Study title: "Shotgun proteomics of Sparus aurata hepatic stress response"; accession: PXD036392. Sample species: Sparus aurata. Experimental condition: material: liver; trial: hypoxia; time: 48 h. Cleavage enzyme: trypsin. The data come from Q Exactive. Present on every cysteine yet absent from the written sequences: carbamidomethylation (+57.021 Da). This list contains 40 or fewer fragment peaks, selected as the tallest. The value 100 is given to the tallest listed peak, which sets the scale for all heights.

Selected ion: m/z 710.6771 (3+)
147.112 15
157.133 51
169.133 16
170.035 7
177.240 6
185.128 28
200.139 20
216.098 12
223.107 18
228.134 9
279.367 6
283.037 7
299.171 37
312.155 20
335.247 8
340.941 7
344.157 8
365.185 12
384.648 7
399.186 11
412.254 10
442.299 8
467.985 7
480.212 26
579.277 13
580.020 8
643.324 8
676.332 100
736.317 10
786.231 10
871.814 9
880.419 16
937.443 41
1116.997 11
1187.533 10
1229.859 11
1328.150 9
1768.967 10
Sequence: AINISQQSTSYGGFPVDSMK (prob. 99%)
Molecular formula: C92H144N24O32S; Cleavages seen: 11 of 19
Peak assignments: y1 at 147.11, a2 at 157.13, b2 at 185.13, IN-CO internal at 200.14, SQ internal at 216.10, IN internal at 228.13, b3 at 299.17, PVD internal at 312.16, SQQ internal at 344.16, y3 at 365.19, PVDS internal at 399.19, b4 at 412.25, y4 at 480.21, y5 at 579.28, y6 at 676.33, y8 at 880.42, y9 at 937.44, y11 at 1187.53